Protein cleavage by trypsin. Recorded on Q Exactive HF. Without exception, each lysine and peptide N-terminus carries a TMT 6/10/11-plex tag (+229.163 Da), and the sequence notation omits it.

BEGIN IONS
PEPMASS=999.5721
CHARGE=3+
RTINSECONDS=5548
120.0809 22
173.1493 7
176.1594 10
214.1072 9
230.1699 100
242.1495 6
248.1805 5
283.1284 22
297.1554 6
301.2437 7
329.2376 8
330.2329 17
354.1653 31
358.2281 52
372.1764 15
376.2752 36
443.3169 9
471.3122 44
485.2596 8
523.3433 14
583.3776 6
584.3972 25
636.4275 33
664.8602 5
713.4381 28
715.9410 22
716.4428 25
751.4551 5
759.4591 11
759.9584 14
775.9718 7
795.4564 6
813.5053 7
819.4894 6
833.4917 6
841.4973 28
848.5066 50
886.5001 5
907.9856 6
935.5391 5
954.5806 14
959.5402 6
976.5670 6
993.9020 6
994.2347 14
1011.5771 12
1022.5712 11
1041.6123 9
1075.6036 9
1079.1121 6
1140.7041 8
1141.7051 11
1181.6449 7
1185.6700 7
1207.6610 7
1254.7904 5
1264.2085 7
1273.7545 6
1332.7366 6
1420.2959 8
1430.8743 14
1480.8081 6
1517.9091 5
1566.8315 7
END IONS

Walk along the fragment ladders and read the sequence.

In neutral form, the 3+ precursor at m/z 999.5721 has a mass of 2995.694 Da.

Stepping through the y ions from the C-terminus, beginning from water plus a proton (19.018):
y1 376.2752: +357.2574 = K(+229.16)
y2 523.3433: +147.0681 = F
y3 636.4275: +113.0842 = L/I
y4 751.4551: +115.0276 = D
y5 848.5066: +97.0515 = P
y6 976.5670: +128.0604 = Q
y8 1430.8743: +454.3073 = a gap (could be K(+229.16) + P, in either order)
y9 1517.9091: +87.0348 = S
Remaining mass between the last y ion and MH+: 1478.79 = a gap of unknown composition

From a start of one proton (1.007), the b ions read from the N-terminal end:
b1 358.2281: +357.2208 = Q with the terminal +229.16
b2 471.3122: +113.0841 = L/I
b3 584.3972: +113.0850 = L/I
b4 713.4381: +129.0409 = E
b5 841.4973: +128.0592 = Q
b6 954.5806: +113.0833 = L/I
b7 1041.6123: +87.0317 = S
b9 1185.6700: +144.0577 = a gap (could be G + S, in either order)
b10 1332.7366: +147.0666 = F
b12 1566.8315: +234.0949 = a gap (could be A + Y, or F + S, or H + P, in either order)

The complement of y 1517.9091 lies 147.06 from b 1332.7366: F

Putting the steps together: QLLEQLS<gap 144.0577>FFS<gap 454.3073>QPDLFK. This is not a full sequence. Each L may be isoleucine.

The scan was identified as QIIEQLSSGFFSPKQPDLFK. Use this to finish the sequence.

144.0577: SG, 144.053 by calculation
454.3073: PK[TMT6plex], 454.311 by calculation
Its calculated mass is 2995.699 Da, and the precursor gives 2995.694.

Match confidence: 0.99
Interpreted peaks:
120.0809 → imm(F)
230.1699 → cleaved tag
242.1495 → internal QL
330.2329 → a1
358.2281 → b1
376.2752 → y1
443.3169 → a2
471.3122 → b2
523.3433 → y2
583.3776 → internal PKQ
584.3972 → b3
636.4275 → y3
713.4381 → b4
715.9410 → y8++
716.4428 → y8++ 13C
751.4551 → y4
759.4591 → y9++
759.9584 → y9++ 13C
795.4564 → internal PKQPD
813.5053 → a5
841.4973 → b5
848.5066 → y5
954.5806 → b6
959.5402 → y6-NH3
976.5670 → y6
993.9020 → p-NH3+++
994.2347 → p-NH3+++ 13C
1041.6123 → b7
1185.6700 → b9
1332.7366 → b10
1430.8743 → y8
1517.9091 → y9
1566.8315 → b12